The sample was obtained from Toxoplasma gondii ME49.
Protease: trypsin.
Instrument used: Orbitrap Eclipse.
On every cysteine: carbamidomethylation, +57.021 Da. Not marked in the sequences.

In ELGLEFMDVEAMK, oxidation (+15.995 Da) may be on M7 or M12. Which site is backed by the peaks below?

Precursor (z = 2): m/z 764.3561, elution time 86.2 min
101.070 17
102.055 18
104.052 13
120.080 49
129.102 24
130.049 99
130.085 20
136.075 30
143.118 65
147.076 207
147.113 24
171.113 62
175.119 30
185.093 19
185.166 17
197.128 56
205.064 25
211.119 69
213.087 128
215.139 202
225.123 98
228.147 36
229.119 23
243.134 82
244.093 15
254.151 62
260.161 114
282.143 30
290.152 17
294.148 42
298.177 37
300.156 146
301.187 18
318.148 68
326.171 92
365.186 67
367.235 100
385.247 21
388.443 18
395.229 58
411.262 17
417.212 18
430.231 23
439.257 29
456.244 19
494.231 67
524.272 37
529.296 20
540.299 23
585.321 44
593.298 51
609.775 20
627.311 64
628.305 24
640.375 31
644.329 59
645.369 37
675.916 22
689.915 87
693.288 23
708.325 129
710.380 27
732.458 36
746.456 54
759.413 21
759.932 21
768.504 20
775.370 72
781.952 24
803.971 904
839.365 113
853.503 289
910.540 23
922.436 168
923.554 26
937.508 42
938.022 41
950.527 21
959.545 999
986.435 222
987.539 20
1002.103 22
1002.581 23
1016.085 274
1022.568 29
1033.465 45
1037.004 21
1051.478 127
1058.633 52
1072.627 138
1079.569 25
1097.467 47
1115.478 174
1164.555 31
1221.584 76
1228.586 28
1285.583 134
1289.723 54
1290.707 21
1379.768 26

ELGLEFMDVEAM[+15.9949]K, modified at M12. Putting the modification on M12 matches y3 at 365.186, y4 at 494.231 and y6 at 708.325; putting it on M7 does not.

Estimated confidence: 0.99
Ion assignments: {"a1": 102.055, "imm M": 104.052, "imm F": 120.080, "y1-H2O": 129.102, "y1-NH3": 130.085, "y1": 147.113, "a2": 215.139, "b2-H2O": 225.123, "b2": 243.134, "b3-H2O": 282.143, "y2": 294.148, "b3": 300.156, "y3-CH4SO": 301.187, "y3": 365.186, "b4-H2O": 395.229, "y4-CH4SO": 430.231, "y4": 494.231, "b5-H2O": 524.272, "y5-CH4SO": 529.296, "y5": 593.298, "y6-CH4SO": 644.329, "y6": 708.325, "y7-CH4SO": 775.370, "y7": 839.365, "y8-CH4SO": 922.436, "y8": 986.435, "y9-CH4SO": 1051.478, "y9-H2O": 1097.467, "y9": 1115.478, "y11-CH4SO": 1221.584, "y11": 1285.583}